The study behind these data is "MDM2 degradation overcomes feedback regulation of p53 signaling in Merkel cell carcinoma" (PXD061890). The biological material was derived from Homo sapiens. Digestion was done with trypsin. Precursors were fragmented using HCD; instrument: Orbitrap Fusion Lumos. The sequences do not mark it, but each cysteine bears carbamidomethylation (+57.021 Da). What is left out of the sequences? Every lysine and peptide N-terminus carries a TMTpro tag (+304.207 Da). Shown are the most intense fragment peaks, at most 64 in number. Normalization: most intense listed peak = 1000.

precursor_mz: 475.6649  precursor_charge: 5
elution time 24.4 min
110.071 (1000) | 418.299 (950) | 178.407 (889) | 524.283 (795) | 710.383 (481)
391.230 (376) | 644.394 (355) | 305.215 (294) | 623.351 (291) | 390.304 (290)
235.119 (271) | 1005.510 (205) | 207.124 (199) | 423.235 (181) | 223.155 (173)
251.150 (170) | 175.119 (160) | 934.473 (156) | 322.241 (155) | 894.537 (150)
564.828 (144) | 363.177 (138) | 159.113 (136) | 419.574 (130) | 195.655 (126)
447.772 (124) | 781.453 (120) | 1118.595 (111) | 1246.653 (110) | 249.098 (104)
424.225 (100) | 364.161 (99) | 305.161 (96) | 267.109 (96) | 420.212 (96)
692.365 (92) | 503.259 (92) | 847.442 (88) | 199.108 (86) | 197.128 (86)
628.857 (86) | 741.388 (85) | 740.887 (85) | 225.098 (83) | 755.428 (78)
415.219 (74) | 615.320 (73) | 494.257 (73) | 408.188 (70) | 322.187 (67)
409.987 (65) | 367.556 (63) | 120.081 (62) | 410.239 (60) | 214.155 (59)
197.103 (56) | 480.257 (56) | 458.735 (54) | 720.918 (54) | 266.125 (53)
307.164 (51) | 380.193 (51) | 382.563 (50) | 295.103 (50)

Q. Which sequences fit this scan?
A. IPEHLPHQIASHSVTTFR
Confidence: near certain, 99%
Not ruled out: -

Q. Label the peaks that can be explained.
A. 110.07 -> immonium H; 418.30 -> b1; 524.28 -> y4; 710.38 -> y6; 391.23 -> b4++; 644.39 -> b3; 305.22 -> intact tag; 623.35 -> y5; 390.30 -> a1; 235.12 -> int PH; 1005.51 -> y9; 207.12 -> int PH-CO; 423.24 -> y3; 223.16 -> int HL-CO; 251.15 -> int HL; 175.12 -> y1; 934.47 -> y8; 894.54 -> b5; 564.83 -> b7++; 363.18 -> int PHQ; 419.57 -> b8+++; 447.77 -> b5++; 781.45 -> b4; 1118.60 -> y10; 1246.65 -> y11; 249.10 -> int EH-H2O; 424.23 -> y7++; 364.16 -> int PEH; 305.16 -> y2-NH3; 267.11 -> int EH; 692.37 -> y12++; 503.26 -> y9++; 847.44 -> y7; 628.86 -> b8++; 741.39 -> y13++ iso1; 740.89 -> y13++; 225.10 -> int SH; 755.43 -> b11-H2O++; 415.22 -> y7-H2O++; 615.32 -> y11-NH3++; 494.26 -> y13+++; 322.19 -> y2; 120.08 -> immonium F; 197.10 -> int SH-CO; 458.74 -> y8-H2O++; 720.92 -> b10++; 266.13 -> int HQ; 380.19 -> int EHL